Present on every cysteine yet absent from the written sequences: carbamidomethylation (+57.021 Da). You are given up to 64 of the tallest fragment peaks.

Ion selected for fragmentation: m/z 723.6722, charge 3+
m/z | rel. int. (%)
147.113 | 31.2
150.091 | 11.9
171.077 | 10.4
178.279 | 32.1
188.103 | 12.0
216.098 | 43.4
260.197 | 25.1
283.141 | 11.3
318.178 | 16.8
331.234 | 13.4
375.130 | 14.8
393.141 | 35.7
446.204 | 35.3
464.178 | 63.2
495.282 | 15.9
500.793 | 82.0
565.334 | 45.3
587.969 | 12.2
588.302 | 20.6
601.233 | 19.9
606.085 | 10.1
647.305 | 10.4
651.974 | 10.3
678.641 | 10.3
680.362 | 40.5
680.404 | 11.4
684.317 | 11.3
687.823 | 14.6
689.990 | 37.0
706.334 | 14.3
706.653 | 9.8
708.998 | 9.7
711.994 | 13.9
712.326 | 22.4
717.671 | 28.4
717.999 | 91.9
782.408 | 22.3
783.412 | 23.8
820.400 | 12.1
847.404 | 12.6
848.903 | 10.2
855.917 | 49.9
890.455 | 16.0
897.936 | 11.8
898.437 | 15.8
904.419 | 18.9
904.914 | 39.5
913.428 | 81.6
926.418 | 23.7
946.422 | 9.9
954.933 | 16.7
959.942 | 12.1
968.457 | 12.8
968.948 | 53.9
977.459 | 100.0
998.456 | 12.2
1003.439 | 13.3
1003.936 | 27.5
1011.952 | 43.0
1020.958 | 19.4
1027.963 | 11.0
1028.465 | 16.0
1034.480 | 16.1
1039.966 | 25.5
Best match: TNQDAMETLRRSMSTEGNK (0.90)
PTMs: none; Calculated mass: 2167.9950 Da; Mass error: -0.1 ppm; Cleavages seen: 8 of 18; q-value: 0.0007; Precursor neutral mass: 2167.995 Da; Residues whose order the peaks leave open: M6-E16
Peak identities:
mz,ion
147.113,y1
188.103,a2
216.098,b2
318.178,y3
651.974,y17+++
689.990,y18+++
717.671,precursor-H2O+++
717.999,precursor-NH3+++
820.400,y14++
847.404,y15-NH3++
855.917,y15++
904.419,y16-H2O++
904.914,y16-NH3++
913.428,y16++
926.418,b16++
946.422,b17-NH3++
954.933,b17++
968.457,y17-H2O++
968.948,y17-NH3++
977.459,y17++
1003.439,b18-NH3++
1003.936,b18-NH3++ isotope
1011.952,b18++
1034.480,y18++

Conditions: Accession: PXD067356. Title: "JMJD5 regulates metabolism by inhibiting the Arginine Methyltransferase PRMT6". The study's record names Homo sapiens and Mus musculus. Conditions of this sample: genotype: JMJD5 catalytically dead mutant. The protease here was trypsin. The spectra come from Orbitrap Fusion Lumos, and fragmentation was by HCD.